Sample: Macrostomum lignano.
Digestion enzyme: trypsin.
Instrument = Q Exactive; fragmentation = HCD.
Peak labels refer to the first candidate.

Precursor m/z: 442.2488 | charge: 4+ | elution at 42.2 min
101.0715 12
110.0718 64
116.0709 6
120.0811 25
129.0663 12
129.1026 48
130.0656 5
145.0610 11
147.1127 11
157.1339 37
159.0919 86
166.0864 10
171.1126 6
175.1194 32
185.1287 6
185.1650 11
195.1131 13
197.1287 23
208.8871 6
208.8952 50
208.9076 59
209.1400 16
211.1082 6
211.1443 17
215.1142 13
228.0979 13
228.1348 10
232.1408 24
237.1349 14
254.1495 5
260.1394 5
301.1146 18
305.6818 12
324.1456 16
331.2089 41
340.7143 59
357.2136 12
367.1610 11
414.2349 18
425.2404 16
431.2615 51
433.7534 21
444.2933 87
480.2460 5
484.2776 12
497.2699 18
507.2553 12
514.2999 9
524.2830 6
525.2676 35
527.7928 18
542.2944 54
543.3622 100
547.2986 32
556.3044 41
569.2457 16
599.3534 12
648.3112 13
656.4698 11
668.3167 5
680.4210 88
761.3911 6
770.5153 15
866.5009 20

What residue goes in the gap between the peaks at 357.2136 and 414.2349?
A gap of 57.0213 fits glycine (G), residue mass 57.0215.

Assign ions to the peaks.
y5 (543.3622) | y6 (680.4210) | y4 (444.2933) | imm(W) (159.0919) | imm(H) (110.0718) | y6++ (340.7143) | b5 (542.2944) | y3 (331.2089) | y10++ (556.3044) | b5-NH3 (525.2676) | y1 (175.1194) | y10-H2O++ (547.2986) | y2 (232.1408) | y7++ (433.7534) | y7 (866.5009) | y9++ (527.7928) | internal-DGQ (301.1146) | b4 (414.2349) | y7-NH3++ (425.2404) | internal-HV-CO (209.1400) | internal-WH (324.1456) | internal-HV (237.1349) | y2-NH3 (215.1142) | y8++ (484.2776) | b3 (357.2136) | imm(Q) (101.0715) | internal-GS (145.0610) | a5 (514.2999) | b5-H2O (524.2830) | internal-LG (171.1126)

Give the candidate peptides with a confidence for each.
KLDGQLGSTWHVIVGR
Estimated probability: 99%

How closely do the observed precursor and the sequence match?
Taking 442.2482 as the calculated m/z, the error equals +1.5 ppm.

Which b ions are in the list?
b3, b4 and b5.